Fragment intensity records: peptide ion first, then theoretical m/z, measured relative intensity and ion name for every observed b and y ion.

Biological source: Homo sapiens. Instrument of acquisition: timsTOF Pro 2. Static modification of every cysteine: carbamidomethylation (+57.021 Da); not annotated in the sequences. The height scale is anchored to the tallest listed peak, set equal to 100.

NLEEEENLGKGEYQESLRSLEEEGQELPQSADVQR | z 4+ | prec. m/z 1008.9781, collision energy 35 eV
450.73 ... 100 y8^2, 900.45 ... 39 y8,
507.27 ... 30 y9^2, 402.25 ... 25 y3,
1510.68 ... 23 b26^2, 817.37 ... 23 b14^2,
402.20 ... 22 y7^2, 357.18 ... 21 b3,
517.27 ... 21 y4, 675.34 ... 21 y6,
1160.06 ... 20 b20^2, 1567.23 ... 20 b27^2,
1200.59 ... 15 y21^2, 664.33 ... 15 y12^2,
1060.00 ... 13 b18^2, 1224.58 ... 12 b21^2,
1353.62 ... 10 b23^2, 971.43 ... 10 b8,
803.40 ... 9 y7, 925.41 ... 9 b16^2,
571.79 ... 8 y10^2, 1142.58 ... 5 y10,
588.31 ... 4 y5, 1013.54 ... 4 y9,
1382.13 ... 4 b24^2, 1446.16 ... 4 b25^2

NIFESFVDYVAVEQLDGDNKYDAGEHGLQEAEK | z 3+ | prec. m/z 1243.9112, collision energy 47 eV
1168.56 ... 100 y11, 375.20 ... 75 b3,
1613.74 ... 68 y29^2, 504.25 ... 40 b4,
1389.65 ... 31 y25^2, 1478.67 ... 20 b26^2,
1496.69 ... 18 y27^2, 952.44 ... 17 b8,
1447.16 ... 17 y26^2, 1109.01 ... 15 y20^2,
1173.53 ... 15 y21^2, 1223.06 ... 15 y22^2,
1258.58 ... 15 y23^2

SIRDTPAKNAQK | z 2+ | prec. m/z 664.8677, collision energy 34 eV
1054.56 ... 100 b10, 346.21 ... 86 y3,
741.39 ... 79 b7, 756.44 ... 74 y7,
460.25 ... 73 y4, 573.30 ... 58 b5,
869.48 ... 58 b8, 357.22 ... 53 b3,
275.17 ... 47 y2, 1182.62 ... 40 b11,
972.51 ... 39 y9, 588.35 ... 34 y5,
472.25 ... 28 b4, 857.48 ... 10 y8,
983.53 ... 8 b9

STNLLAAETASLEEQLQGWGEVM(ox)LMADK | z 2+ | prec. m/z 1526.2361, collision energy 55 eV
823.41 ... 100 y7, 600.34 ... 61 b6,
1252.57 ... 54 y11, 1621.77 ... 49 y14,
1195.55 ... 48 y10, 1009.47 ... 42 y9,
529.30 ... 30 b5, 972.50 ... 27 b10,
1301.66 ... 26 b13, 333.18 ... 25 y3,
1430.70 ... 25 b14, 464.22 ... 24 y4,
800.41 ... 24 b8, 1671.84 ... 24 b16,
1380.63 ... 13 y12, 416.21 ... 12 b4

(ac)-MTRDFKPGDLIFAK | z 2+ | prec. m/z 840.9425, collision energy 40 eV
591.39 ... 100 y5, 693.30 ... 62 b5,
478.30 ... 52 y4, 1090.50 ... 49 b9,
1135.65 ... 49 y10, 1534.77 ... 49 b13,
546.23 ... 44 b4, 821.40 ... 42 b6,
431.21 ... 36 b3, 365.22 ... 31 y3,
1203.58 ... 26 b10, 1316.67 ... 13 b11,
860.49 ... 12 y8, 988.58 ... 12 y9,
1463.74 ... 12 b12

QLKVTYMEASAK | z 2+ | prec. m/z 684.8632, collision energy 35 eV
469.31 ... 100 b4, 636.30 ... 86 y6,
1127.58 ... 81 y10, 999.48 ... 72 y9,
376.22 ... 61 y4, 799.37 ... 54 y7,
370.24 ... 47 b3, 900.41 ... 47 y8,
505.26 ... 42 y5, 1151.58 ... 40 b10

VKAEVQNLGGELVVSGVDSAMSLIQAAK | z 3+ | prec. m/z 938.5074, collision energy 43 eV
527.32 ... 100 b5, 417.25 ... 89 y4,
428.25 ... 80 b4, 228.17 ... 75 b2,
861.49 ... 71 y8, 619.84 ... 65 b12^2,
1476.77 ... 65 y15, 643.41 ... 64 y6,
977.02 ... 60 b20^2, 1134.58 ... 58 y11,
1290.67 ... 58 y13, 289.19 ... 54 y3,
790.94 ... 52 b16^2, 563.30 ... 50 b11^2,
730.45 ... 50 y7, 470.27 ... 48 b9^2,
882.50 ... 45 b8, 1436.81 ... 45 b14,
645.84 ... 39 y13^2, 1377.70 ... 36 y14,
718.91 ... 31 b14^2, 218.15 ... 30 y2,
1233.65 ... 30 y12, 530.33 ... 29 y5,
1337.74 ... 29 b13, 510.28 ... 27 y10^2,
1238.67 ... 27 b12, 932.52 ... 26 y9,
1019.56 ... 17 y10, 655.38 ... 14 b6,
738.89 ... 14 y15^2, 669.37 ... 13 b13^2,
1125.59 ... 13 b11, 762.43 ... 12 b15^2

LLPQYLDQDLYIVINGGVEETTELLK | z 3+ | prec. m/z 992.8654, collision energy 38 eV
946.02 ... 100 y17^2, 645.33 ... 87 y12^2,
615.35 ... 60 b5, 1199.63 ... 40 b10,
1289.66 ... 40 y12, 833.46 ... 38 y7,
1402.74 ... 38 y13, 603.37 ... 36 y5,
728.43 ... 36 b6, 1362.69 ... 36 b11,
1118.59 ... 35 y10, 1175.62 ... 35 y11,
701.87 ... 33 y13^2, 1574.85 ... 33 b13,
751.41 ... 32 y14^2, 704.42 ... 16 y6,
962.50 ... 16 y8, 1061.57 ... 16 y9

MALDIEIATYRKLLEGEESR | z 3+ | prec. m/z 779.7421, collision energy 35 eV
954.02 ... 100 y16^2, 431.20 ... 89 b4,
262.15 ... 75 y2, 316.17 ... 68 b3,
706.30 ... 59 y6, 1068.07 ... 57 y18^2,
544.28 ... 55 b5, 897.47 ... 53 y15^2,
1103.59 ... 51 y19^2, 1011.53 ... 45 y17^2,
1038.54 ... 45 b18^2, 759.92 ... 44 b13^2,
608.84 ... 39 y10^2, 690.37 ... 39 y11^2,
673.32 ... 37 b6, 776.41 ... 37 y13^2,
832.95 ... 36 y14^2, 740.89 ... 25 y12^2,
786.41 ... 25 b7, 391.19 ... 22 y3,
577.26 ... 14 y5, 857.44 ... 10 b8,
1277.66 ... 10 b11, 530.79 ... 9 y9^2,
819.38 ... 9 y7, 932.47 ... 9 y8

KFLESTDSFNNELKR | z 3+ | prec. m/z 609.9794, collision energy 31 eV
655.82 ... 100 y11^2, 850.42 ... 90 y14^2,
460.75 ... 88 y7^2, 561.78 ... 81 y9^2,
659.38 ... 72 y5, 1007.53 ... 71 y8,
773.43 ... 68 y6, 545.34 ... 63 y4,
920.49 ... 62 y7, 908.44 ... 59 b8,
605.33 ... 51 b5, 763.36 ... 41 b13^2,
612.30 ... 38 y10^2, 416.30 ... 34 y3,
504.27 ... 34 y8^2, 1439.68 ... 21 y12,
1122.55 ... 15 y9

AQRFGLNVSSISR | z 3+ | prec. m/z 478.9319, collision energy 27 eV
549.30 ... 100 y5, 886.49 ... 27 b8,
787.42 ... 23 b7, 673.38 ... 22 b6,
530.78 ... 22 b10^2, 648.37 ... 22 y6,
462.27 ... 19 y4, 356.20 ... 19 b3,
443.75 ... 19 b8^2, 618.35 ... 19 y11^2,
682.38 ... 19 y12^2, 762.41 ... 18 y7,
375.24 ... 17 y3, 394.21 ... 15 b7^2,
337.19 ... 14 b6^2, 560.29 ... 14 b5,
503.27 ... 9 b4

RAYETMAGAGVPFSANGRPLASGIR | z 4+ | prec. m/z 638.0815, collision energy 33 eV
863.97 ... 100 y18^2, 721.90 ... 79 y14^2,
1008.46 ... 75 b10, 771.43 ... 68 y15^2,
391.21 ... 55 b3, 311.15 ... 54 b5^2,
713.43 ... 54 y7, 440.70 ... 53 b8^2,
599.84 ... 50 y12^2, 504.73 ... 39 b10^2,
520.80 ... 39 y10^2, 435.27 ... 37 y8^2,
799.94 ... 37 y16^2, 556.32 ... 36 y11^2,
673.37 ... 36 y13^2, 503.29 ... 32 y5,
823.38 ... 21 b7, 752.34 ... 20 b6,
880.40 ... 20 b8, 621.30 ... 19 b5,
1442.79 ... 19 y14, 520.25 ... 10 b4,
676.33 ... 10 b13^2, 899.49 ... 10 y19^2,
1107.53 ... 10 b11, 1111.63 ... 10 y11,
345.22 ... 9 y3

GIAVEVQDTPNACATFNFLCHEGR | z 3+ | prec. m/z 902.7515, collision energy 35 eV
470.26 ... 100 b5, 1119.00 ... 84 y19^2,
569.33 ... 72 b6, 242.15 ... 66 b3,
1005.43 ... 65 y17^2, 1069.46 ... 64 y18^2,
341.22 ... 51 b4, 697.39 ... 50 b7,
918.43 ... 48 y7, 947.92 ... 48 y16^2,
361.18 ... 43 y3, 516.74 ... 42 y8^2,
590.27 ... 38 y9^2, 640.80 ... 36 y10^2,
756.33 ... 36 y12^2, 913.46 ... 31 b9,
812.41 ... 26 b8, 771.36 ... 21 y6,
1268.57 ... 21 y22^2, 1179.54 ... 20 y9,
1183.52 ... 19 y20^2, 1233.05 ... 13 y21^2,
658.27 ... 10 y5, 897.40 ... 10 y15^2,
1032.47 ... 10 y8, 1280.58 ... 10 y10,
1351.62 ... 10 y11, 791.85 ... 9 y13^2